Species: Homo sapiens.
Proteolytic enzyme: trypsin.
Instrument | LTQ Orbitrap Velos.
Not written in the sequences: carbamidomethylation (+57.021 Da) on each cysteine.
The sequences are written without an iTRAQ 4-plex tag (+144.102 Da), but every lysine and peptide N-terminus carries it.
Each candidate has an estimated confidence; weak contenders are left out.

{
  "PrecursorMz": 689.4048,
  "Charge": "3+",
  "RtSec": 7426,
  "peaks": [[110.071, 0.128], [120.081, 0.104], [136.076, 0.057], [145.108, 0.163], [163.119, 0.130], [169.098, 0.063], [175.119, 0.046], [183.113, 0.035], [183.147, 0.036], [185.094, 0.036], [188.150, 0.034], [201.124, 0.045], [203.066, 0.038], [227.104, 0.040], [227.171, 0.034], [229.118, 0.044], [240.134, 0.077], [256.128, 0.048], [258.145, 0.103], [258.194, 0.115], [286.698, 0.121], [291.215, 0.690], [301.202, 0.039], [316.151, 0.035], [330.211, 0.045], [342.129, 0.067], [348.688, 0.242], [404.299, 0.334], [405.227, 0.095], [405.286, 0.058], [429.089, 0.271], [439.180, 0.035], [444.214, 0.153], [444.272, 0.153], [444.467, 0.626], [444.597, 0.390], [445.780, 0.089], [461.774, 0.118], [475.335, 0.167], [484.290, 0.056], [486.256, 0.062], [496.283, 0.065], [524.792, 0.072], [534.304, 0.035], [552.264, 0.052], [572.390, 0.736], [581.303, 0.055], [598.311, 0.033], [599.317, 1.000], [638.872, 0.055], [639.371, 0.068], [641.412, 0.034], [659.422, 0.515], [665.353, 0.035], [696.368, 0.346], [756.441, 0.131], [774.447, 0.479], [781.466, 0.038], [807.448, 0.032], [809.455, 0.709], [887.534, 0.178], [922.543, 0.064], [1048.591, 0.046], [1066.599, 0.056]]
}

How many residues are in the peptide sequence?
Length: 17 residues.

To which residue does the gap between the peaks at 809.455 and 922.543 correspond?
Subtraction gives 113.088, which matches the residue mass of leucine or isoleucine (L/I) (113.084).

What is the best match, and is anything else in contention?
LPEDPLLSGLLDSPALK [99%]

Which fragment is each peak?
291.215 y1 | 404.299 y2 | 475.335 y3 | 572.390 y4 | 286.698 y4^2+ | 659.422 y5 | 330.211 y5^2+ | 774.447 y6 | 887.534 y7 | 444.272 y7^2+ | 258.194 b1 | 484.290 b3 | 599.317 b4 | 696.368 b5 | 809.455 b6 | 922.543 b7 | 1066.599 b9 | 641.412 y5-H2O | 756.441 y6-H2O | 581.303 b4-H2O | 169.098 PA internal | 183.113 LS-H2O internal | 185.094 SP internal | 201.124 LS internal | 203.066 DS internal | 227.104 PE internal | 229.118 LD internal | 240.134 LSG-H2O internal | 256.128 SPA internal | 258.145 LSG internal | 316.151 LDS internal | 342.129 PED internal | 439.180 PEDP internal | 552.264 PEDPL internal | 665.353 PEDPLL internal | 145.108 whole tag

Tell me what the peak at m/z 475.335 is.
mz=475.335; ion=y3; description=the last 3 residues (ALK), charge 1+